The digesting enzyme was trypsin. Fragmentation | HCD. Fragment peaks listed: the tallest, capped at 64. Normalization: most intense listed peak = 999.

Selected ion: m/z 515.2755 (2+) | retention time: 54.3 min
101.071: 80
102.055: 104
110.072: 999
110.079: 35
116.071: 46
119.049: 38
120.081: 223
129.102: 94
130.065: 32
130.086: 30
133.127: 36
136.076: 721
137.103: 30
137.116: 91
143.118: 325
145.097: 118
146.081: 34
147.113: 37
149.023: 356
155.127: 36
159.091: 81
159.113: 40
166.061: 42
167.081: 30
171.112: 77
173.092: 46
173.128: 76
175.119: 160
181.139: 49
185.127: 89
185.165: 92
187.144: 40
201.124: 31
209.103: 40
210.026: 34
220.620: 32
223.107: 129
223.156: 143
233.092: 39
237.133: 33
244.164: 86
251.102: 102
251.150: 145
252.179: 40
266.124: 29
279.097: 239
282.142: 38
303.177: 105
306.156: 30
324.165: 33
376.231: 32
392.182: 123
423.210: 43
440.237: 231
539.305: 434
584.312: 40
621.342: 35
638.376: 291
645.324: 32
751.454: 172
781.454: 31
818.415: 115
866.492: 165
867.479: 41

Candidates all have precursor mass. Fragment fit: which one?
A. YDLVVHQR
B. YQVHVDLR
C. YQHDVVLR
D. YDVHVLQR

YDLVVHQR, option A. Matching b and y ions: 10 for A, 2 for B, 2 for C and 6 for D.

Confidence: 99%
Marked peaks:
Q immonium: 101.071
H immonium: 110.072
Y immonium: 136.076
y_1: 175.119
internal VH: 237.133
a_2: 251.102
internal HQ: 266.124
b_2: 279.097
y_2: 303.177
y_6 2+: 376.231
b_3: 392.182
y_3-NH3: 423.210
y_3: 440.237
y_4: 539.305
y_5-NH3: 621.342
y_5: 638.376
y_6: 751.454
y_7: 866.492